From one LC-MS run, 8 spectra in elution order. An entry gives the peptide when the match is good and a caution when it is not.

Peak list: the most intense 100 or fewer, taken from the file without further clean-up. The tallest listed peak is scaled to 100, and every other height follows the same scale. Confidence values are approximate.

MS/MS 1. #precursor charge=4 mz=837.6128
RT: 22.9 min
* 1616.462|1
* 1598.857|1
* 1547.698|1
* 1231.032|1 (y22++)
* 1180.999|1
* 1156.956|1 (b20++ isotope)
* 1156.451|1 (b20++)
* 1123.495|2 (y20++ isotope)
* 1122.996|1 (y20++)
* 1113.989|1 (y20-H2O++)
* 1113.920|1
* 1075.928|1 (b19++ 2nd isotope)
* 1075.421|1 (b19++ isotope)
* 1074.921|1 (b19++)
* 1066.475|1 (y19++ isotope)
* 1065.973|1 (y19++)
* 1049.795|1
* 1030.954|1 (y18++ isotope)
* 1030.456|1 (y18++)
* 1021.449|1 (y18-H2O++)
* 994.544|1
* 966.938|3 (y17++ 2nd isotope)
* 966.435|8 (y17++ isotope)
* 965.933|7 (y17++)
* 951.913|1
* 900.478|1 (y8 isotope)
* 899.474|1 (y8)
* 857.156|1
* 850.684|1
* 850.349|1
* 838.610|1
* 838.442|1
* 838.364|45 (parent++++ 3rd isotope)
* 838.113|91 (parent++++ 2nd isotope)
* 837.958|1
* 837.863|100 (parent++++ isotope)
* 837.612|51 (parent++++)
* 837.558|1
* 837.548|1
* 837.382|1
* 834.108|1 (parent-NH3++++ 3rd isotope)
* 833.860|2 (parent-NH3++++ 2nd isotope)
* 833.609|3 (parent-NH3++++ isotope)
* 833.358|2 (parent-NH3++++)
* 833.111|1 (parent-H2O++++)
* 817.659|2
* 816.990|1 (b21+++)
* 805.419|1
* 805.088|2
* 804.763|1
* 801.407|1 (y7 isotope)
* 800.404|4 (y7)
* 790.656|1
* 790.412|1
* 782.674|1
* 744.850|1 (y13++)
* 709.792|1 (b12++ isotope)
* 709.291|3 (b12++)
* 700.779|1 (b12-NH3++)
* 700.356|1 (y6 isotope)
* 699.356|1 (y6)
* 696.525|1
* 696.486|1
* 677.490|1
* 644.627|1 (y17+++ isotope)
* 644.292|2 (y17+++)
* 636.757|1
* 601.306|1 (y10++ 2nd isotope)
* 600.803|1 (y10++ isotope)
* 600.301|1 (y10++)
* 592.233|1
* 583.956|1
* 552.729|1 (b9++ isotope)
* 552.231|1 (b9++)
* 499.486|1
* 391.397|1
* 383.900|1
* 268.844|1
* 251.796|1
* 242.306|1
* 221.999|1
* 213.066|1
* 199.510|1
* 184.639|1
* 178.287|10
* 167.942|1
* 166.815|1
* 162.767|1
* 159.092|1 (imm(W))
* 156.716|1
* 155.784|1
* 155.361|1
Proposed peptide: M(+15.99)AE(-18.01)ENKWTDNAEPTEDSSDYHVTTSQHAR - 0.15; else M(+15.99)AEE(-18.01)NKWTDNAEPTEDSSDYHVTTSQHAR - 0.15
The doubt is over which residue is modified.

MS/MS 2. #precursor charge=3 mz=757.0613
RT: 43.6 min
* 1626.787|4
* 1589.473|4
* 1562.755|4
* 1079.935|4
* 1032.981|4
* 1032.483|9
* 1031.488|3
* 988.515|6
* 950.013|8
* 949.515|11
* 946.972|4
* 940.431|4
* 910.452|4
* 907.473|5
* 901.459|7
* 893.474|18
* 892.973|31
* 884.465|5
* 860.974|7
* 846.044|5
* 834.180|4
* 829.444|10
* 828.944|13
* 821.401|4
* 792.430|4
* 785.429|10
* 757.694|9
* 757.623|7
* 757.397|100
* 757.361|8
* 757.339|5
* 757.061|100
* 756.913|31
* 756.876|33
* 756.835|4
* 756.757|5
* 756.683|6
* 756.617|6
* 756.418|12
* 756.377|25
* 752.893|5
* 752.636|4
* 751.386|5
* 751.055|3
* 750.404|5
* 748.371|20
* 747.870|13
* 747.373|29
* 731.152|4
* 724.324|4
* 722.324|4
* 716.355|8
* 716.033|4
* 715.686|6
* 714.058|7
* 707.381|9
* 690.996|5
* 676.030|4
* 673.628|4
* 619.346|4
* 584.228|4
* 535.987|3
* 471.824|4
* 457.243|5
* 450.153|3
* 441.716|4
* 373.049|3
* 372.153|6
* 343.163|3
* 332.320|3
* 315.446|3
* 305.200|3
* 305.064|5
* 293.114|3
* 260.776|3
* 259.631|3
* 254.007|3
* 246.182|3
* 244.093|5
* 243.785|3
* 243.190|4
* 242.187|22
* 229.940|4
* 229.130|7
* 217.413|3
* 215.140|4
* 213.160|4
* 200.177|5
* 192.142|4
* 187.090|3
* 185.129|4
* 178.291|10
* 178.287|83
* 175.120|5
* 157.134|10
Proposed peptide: unknown

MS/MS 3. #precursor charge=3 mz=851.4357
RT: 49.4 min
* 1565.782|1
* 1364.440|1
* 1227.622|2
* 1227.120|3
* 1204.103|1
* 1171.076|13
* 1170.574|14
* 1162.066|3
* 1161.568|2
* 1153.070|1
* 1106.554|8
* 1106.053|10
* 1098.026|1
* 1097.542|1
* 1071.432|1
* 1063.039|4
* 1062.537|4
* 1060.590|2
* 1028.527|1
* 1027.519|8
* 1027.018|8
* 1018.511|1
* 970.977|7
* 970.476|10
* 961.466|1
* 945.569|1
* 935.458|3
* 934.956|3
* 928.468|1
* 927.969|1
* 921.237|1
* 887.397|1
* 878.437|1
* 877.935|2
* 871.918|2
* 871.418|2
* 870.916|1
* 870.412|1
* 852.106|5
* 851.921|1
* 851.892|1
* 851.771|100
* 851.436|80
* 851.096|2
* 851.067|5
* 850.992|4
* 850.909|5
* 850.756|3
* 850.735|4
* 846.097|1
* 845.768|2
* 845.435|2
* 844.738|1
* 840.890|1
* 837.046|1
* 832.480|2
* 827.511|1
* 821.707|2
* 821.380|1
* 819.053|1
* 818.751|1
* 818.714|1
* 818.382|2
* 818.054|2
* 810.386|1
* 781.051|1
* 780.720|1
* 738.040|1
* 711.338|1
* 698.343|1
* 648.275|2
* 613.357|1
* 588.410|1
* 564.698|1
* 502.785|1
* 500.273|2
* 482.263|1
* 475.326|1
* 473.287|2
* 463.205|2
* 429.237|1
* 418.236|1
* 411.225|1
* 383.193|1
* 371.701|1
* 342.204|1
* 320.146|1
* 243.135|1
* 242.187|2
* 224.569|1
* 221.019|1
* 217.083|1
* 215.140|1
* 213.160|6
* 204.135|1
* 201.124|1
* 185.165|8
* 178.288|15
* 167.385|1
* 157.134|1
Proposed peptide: unassigned

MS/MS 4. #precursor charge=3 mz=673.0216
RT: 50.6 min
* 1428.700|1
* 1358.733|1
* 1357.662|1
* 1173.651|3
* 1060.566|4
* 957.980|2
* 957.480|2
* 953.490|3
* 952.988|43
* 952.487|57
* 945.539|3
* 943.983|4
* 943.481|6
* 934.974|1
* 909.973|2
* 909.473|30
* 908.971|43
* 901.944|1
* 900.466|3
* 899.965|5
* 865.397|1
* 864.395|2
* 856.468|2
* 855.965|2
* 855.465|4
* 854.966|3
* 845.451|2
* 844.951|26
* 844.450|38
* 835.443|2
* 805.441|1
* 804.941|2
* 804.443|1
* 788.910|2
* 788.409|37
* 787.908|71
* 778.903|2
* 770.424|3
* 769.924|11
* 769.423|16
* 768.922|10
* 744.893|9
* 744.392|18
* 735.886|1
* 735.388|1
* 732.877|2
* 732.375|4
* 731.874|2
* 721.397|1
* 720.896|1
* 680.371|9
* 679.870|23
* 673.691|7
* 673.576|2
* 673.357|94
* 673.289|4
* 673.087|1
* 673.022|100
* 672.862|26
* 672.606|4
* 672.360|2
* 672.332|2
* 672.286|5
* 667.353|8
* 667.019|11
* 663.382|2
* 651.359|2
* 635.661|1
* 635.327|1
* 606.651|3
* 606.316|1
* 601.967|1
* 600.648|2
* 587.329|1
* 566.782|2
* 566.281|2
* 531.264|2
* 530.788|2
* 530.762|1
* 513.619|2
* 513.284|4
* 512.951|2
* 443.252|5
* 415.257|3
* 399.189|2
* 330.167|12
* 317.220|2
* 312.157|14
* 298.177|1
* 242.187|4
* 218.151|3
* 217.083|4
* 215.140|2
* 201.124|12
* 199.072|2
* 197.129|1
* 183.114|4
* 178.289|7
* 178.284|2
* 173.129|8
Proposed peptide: unassigned

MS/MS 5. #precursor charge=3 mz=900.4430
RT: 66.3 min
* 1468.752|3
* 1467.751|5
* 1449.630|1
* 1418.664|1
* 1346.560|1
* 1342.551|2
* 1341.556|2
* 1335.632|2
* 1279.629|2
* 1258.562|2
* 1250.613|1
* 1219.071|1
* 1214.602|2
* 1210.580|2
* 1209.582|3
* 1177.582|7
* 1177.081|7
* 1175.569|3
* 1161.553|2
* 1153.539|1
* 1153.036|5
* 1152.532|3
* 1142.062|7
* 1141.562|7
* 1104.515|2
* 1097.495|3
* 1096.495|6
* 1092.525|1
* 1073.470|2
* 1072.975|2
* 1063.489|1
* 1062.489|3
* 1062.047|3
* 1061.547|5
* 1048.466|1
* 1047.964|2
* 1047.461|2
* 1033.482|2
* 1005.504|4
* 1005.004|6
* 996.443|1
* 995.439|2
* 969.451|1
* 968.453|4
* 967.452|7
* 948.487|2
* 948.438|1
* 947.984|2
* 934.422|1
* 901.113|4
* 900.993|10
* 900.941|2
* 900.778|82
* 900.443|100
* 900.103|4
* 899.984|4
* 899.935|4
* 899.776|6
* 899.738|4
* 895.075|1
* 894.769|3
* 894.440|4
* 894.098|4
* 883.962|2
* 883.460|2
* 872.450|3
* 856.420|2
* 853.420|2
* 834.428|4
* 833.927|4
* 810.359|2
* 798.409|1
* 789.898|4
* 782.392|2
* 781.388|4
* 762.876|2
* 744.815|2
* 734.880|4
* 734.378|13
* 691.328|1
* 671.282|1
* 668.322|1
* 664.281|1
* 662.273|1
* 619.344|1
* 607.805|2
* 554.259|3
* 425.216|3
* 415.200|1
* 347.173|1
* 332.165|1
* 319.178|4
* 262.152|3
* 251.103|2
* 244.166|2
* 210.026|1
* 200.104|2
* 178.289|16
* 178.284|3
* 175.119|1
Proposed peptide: no reliable match

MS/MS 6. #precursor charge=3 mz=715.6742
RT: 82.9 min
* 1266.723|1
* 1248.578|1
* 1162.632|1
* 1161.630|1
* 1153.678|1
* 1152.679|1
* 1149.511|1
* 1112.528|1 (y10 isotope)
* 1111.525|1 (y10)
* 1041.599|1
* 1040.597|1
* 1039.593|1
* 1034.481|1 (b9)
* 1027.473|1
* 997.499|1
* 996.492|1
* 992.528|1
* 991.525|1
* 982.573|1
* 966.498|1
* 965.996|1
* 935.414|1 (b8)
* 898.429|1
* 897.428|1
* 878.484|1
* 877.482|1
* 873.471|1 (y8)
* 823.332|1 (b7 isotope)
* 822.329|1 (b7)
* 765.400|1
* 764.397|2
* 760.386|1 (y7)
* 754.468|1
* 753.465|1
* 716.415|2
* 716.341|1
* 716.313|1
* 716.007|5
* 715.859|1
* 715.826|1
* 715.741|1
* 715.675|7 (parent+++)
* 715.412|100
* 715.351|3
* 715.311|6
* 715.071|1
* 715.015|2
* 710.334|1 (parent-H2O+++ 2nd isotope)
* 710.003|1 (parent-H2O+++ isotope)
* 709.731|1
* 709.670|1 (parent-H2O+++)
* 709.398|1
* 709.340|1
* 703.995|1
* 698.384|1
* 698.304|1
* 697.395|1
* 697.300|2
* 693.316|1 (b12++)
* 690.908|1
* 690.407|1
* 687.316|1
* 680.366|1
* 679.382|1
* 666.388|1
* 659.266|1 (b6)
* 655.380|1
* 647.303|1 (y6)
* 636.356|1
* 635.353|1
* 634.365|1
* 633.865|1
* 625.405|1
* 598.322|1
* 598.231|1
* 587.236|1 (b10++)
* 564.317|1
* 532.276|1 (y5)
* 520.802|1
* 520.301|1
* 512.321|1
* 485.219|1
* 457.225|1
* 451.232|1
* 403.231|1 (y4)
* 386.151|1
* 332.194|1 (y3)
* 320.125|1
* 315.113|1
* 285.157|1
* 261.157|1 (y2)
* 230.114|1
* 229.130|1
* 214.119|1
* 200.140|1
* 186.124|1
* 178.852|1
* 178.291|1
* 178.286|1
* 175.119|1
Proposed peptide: KDEDGNYLVDVILDEAANK plus an aluminium ion in place of three protons (+23.958 Da), site not determined - 0.90
Organism: Escherichia coli

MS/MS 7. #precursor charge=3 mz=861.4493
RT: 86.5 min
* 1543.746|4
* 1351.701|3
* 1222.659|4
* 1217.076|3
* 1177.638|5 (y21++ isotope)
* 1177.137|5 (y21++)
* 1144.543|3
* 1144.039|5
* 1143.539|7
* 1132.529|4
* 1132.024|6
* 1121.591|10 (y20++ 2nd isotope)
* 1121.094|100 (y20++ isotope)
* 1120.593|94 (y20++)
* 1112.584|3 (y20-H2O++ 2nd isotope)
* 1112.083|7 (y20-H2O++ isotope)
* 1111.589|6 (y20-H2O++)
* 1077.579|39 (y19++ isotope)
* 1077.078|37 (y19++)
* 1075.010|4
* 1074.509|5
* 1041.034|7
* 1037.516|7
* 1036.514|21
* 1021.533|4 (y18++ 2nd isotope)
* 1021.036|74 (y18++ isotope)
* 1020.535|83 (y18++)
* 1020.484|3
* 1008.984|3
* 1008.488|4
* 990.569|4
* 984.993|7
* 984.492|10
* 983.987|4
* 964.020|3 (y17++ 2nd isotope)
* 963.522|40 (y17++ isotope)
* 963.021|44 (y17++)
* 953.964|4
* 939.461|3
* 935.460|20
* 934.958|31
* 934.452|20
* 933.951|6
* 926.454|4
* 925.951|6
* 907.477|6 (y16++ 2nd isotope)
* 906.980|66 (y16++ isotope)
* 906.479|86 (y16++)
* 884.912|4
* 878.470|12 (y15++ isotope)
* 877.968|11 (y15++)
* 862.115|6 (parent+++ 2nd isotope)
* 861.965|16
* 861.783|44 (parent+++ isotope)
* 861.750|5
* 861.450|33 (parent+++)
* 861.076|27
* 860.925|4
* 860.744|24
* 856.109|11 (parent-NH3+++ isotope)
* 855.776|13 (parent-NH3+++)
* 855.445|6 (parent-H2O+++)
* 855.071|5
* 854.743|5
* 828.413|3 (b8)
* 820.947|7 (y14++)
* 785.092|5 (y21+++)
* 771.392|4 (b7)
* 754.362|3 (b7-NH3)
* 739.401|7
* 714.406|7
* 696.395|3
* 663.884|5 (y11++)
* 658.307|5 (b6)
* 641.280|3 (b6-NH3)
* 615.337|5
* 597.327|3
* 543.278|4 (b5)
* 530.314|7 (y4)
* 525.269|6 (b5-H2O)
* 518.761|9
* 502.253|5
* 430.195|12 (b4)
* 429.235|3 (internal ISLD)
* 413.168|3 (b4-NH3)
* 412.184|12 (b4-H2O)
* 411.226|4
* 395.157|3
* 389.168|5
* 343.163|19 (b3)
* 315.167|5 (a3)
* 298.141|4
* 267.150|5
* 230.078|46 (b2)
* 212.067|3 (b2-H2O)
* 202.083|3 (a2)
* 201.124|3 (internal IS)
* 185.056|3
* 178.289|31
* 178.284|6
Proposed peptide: DNISLDLGNNAEAVILREDMLPR(+14.02) - 0.50; else DNISLDLGNNAEAVILRE(+14.02)DMLPR - 0.20; else DNISLDLGNNAEAVILR(+14.02)EDMLPR - 0.10; else DNISLDLGNNAEAVILRED(+14.02)MLPR - 0.10
The doubt is over which residue is modified.
Organism: Escherichia coli

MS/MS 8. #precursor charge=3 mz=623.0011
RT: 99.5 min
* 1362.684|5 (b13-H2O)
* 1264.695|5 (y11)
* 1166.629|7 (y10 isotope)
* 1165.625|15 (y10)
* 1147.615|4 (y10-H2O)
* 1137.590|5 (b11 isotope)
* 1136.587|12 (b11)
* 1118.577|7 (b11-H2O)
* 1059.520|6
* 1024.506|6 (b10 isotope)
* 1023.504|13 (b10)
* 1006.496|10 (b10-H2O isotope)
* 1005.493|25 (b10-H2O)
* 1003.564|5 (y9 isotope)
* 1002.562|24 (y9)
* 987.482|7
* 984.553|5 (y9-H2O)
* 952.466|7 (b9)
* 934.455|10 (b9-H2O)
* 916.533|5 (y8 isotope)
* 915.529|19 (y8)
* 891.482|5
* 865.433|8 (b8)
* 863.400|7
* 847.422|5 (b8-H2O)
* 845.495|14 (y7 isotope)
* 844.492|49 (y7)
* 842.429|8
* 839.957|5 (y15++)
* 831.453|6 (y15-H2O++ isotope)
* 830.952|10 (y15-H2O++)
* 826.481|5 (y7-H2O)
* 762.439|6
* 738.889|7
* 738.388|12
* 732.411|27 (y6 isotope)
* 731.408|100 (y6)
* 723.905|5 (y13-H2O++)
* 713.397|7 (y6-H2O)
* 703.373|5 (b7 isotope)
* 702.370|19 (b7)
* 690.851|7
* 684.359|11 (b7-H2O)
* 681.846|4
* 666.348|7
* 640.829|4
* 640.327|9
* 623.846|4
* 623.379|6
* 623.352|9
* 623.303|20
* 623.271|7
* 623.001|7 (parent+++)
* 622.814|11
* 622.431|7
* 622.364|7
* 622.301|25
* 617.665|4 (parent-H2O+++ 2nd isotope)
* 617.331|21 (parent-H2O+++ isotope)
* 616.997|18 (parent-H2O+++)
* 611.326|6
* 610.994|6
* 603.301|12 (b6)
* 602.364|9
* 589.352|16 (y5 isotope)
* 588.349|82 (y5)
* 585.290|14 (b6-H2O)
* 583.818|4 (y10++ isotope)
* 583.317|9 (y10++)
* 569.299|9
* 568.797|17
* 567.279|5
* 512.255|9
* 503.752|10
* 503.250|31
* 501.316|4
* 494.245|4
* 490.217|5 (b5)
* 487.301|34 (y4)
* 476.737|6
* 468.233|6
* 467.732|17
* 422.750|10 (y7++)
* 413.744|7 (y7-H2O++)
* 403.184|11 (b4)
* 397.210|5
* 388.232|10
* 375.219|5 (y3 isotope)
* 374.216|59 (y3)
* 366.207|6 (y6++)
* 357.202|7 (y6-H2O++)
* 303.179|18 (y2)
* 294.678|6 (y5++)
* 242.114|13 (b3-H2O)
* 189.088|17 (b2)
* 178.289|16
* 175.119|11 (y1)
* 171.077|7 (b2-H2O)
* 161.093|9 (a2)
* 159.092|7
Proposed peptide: STAE(+14.02)SIVYSALE(+14.02)TLAQR - 0.90
Mods: methylation on E4 and methylation on E12
Explained intensity: 71%
Organism: Escherichia coli

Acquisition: Species sampled: Escherichia coli. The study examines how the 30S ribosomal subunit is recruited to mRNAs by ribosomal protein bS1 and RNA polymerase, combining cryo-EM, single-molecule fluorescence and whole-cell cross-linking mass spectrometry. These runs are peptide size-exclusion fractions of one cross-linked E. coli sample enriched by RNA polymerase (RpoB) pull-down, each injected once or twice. Whole-cell cross-linking of E. coli, RpoB pull-down, digestion, peptide size-exclusion chromatography fractionation; LC-MS/MS on Orbitrap Fusion Lumos. The sample: fraction: peptide SEC fraction 8. The sample was digested using trypsin. MS2 spectra: HCD, acquired on Orbitrap Fusion Lumos.